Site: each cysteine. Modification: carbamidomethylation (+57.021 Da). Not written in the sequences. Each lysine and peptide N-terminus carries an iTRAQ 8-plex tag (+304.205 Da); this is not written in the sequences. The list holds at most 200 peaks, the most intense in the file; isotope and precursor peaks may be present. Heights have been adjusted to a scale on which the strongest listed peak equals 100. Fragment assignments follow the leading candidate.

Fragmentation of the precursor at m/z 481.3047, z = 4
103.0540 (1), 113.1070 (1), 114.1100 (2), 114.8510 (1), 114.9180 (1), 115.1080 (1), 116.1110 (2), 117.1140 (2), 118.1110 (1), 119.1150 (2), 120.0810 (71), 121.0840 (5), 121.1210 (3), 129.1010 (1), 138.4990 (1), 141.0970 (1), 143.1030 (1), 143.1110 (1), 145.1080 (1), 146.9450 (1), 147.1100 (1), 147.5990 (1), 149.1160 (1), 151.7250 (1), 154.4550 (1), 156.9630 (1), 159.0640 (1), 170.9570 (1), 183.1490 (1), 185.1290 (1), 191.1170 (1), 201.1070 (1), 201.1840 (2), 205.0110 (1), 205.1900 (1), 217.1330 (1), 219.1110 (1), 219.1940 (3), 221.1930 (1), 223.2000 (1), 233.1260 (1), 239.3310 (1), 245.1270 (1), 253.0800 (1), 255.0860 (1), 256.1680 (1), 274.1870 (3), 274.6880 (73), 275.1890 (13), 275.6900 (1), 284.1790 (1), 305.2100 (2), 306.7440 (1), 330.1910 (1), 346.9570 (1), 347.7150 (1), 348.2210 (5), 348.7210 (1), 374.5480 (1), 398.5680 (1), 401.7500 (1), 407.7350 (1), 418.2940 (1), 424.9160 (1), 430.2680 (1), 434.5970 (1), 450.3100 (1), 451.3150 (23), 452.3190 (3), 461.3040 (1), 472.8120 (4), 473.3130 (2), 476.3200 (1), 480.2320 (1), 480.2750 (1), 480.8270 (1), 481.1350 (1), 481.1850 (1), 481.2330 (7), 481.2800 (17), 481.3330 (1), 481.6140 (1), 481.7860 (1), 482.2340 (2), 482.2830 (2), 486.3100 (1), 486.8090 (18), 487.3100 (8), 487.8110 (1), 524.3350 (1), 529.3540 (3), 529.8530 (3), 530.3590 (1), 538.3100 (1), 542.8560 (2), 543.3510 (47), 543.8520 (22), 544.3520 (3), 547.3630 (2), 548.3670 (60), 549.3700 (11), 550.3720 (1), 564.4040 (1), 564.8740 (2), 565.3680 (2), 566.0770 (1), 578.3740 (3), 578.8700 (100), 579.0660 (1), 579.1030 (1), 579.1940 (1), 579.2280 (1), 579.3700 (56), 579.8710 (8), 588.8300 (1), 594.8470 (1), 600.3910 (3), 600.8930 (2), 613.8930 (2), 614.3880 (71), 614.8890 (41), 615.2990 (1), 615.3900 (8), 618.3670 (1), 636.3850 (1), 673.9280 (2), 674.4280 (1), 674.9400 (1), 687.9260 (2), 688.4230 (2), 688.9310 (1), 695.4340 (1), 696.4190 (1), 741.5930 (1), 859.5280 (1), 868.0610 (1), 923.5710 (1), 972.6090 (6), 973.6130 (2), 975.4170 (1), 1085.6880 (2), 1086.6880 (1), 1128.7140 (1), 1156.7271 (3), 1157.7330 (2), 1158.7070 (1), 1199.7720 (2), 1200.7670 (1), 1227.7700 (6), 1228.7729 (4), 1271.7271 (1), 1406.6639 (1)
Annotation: y1 = 451.3150, y2 = 548.3670, y2(2+) = 274.6880, y3 = 695.4340, y3(2+) = 348.2210, b1 = 418.2940, b5 = 859.5280, b5(2+) = 430.2680, b6 = 972.6090, b6(2+) = 486.8090, b7 = 1085.6880, b7(2+) = 543.3510, b8 = 1156.7271, b8(2+) = 578.8700, b9 = 1227.7700, b9(2+) = 614.3880, b10(2+) = 687.9260, y2-18 = 530.3590, a9 = 1199.7720, internal LA = 185.1290, internal AF-28 = 191.1170, internal FP-28 = 217.1330, internal AF = 219.1110, internal FP = 245.1270, cleaved tag = 305.2100, reporter ion = 113.1070, reporter ion = 114.1100, reporter ion = 115.1080, reporter ion = 116.1110, reporter ion = 117.1140, reporter ion = 118.1110, reporter ion = 119.1150, reporter ion = 121.1210, y2(2+) isotope = 275.1890, y2(2+) 2nd isotope = 275.6900, y3(2+) isotope = 348.7210, y1 isotope = 452.3190, b6(2+) isotope = 487.3100, b6(2+) 2nd isotope = 487.8110, b7(2+) isotope = 543.8520, b7(2+) 2nd isotope = 544.3520, y2 isotope = 549.3700, y2 2nd isotope = 550.3720, b9(2+) isotope = 614.8890, b9(2+) 2nd isotope = 615.3900, b10(2+) isotope = 688.4230, b10(2+) 2nd isotope = 688.9310, b6 isotope = 973.6130, b7 isotope = 1086.6880, b8 isotope = 1157.7330, a9 isotope = 1200.7670, b9 isotope = 1228.7729
Call: LRVEGLLAAFPK
ID confidence: firm
Formula: C76[13C]14H152N22[15N]2O21 | Cleavages seen: 8 of 11 | Source protein: Coatomer subunit delta (PTTT1_LOCUS35330, A0A8J9X741) | Residues: 26-37 | Protein's organism: Phaeodactylum tricornutum

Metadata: The biological source of the sample is Phaeodactylum tricornutum. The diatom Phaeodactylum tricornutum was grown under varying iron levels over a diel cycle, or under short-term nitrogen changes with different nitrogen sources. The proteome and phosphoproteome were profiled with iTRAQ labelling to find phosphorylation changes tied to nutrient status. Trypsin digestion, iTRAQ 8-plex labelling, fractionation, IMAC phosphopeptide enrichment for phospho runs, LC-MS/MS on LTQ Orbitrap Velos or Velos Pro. Recorded for this sample: material: cells. The enzyme used for digestion was trypsin. The experiment used LTQ Orbitrap Velos as its mass spectrometer.